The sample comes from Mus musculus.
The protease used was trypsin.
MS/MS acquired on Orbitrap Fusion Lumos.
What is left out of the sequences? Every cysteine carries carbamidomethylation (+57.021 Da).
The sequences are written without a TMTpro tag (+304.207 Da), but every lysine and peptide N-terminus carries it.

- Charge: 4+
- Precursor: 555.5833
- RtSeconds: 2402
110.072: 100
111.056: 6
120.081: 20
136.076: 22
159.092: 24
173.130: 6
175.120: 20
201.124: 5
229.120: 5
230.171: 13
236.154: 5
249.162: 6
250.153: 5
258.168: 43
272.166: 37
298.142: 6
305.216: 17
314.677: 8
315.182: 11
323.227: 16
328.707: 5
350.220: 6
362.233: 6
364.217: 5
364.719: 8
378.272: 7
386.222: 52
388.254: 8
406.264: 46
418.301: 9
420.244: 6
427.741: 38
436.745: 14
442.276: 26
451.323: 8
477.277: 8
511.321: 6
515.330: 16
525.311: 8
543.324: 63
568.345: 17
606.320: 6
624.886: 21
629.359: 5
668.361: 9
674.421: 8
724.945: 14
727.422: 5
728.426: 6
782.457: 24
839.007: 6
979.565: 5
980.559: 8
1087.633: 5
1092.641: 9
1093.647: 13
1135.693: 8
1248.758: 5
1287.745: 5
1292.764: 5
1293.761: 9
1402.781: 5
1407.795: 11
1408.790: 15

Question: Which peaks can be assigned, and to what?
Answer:
m/z 175.120: y1 +R
m/z 511.321: y6(2+)
m/z 568.345: y7(2+) +N
m/z 1248.758: y8 +I
m/z 624.886: y8(2+)
m/z 674.421: y9(2+) +V
m/z 724.945: y10(2+) +T
m/z 782.457: y11(2+) +D
m/z 839.007: y12(2+) +I
m/z 406.264: b1 +T
m/z 543.324: b2 +H
m/z 272.166: b2(2+)
m/z 328.707: b3(2+) +I
m/z 386.222: b4(2+) +D
m/z 436.745: b5(2+) +T
m/z 525.311: b2-H2O
m/z 427.741: b5-H2O(2+)
m/z 477.277: b6-H2O(2+)
m/z 378.272: a1
m/z 515.330: a2
m/z 173.130: internal TV-CO
m/z 201.124: internal TV
m/z 229.120: internal ID
m/z 110.072: immonium H
m/z 305.216: cleaved tag

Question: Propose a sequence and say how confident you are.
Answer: THIDTVINALKTER
Probability correct: 99%

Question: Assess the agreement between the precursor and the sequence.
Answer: That is an error of +5.0 ppm, since the calculated m/z is 555.5805.